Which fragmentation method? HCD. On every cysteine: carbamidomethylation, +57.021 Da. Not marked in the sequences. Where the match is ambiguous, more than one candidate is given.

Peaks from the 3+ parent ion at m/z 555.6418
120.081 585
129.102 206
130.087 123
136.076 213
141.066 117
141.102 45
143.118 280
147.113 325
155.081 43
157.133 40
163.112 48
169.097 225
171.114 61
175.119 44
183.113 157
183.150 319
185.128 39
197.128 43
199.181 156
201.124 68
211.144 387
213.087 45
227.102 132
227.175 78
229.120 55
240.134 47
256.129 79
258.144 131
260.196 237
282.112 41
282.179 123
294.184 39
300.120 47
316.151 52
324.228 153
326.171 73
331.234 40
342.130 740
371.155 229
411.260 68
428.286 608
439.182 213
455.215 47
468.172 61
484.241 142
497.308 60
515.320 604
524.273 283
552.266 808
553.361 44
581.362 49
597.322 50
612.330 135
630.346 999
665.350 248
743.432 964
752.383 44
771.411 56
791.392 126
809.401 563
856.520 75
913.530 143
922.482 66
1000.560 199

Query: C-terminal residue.
Lysine [K].

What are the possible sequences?
PEDPLLSGLLDSPALK
Chance of being right: 99%

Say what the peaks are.
147.113 y1, 260.196 y2, 331.234 y3, 428.286 y4, 515.320 y5, 630.346 y6, 743.432 y7, 856.520 y8, 913.530 y9, 1000.560 y10, 227.102 b2, 342.130 b3, 439.182 b4, 552.266 b5, 665.350 b6, 752.383 b7, 809.401 b8, 922.482 b9, 129.102 y1-H2O, 130.087 y1-NH3, 411.260 y4-NH3, 497.308 y5-H2O, 612.330 y6-H2O, 791.392 b8-H2O, 524.273 a5, 141.102 int(PA-CO), 143.118 int(GL-CO), 157.133 int(AL-CO), 169.097 int(PA), 171.114 int(GL), 183.113 int(LS-H2O), 183.150 int(PL-CO), 185.128 int(AL), 199.181 int(LL-CO), 201.124 int(LS), 211.144 int(PL), 213.087 int(DP), 227.175 int(LL), 229.120 int(LD), 240.134 int(LSG-H2O), 256.129 int(SPA), 258.144 int(LSG), 282.179 int(PAL), 300.120 int(DSP), 316.151 int(LDS), 324.228 int(PLL), 326.171 int(DPL), 371.155 int(DSPA), 455.215 int(EDPL), 581.362 int(PLLSGL)

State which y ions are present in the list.
y1, y2, y3, y4, y5, y6, y7, y8, y9 and y10.

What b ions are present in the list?
b2, b3, b4, b5, b6, b7, b8 and b9.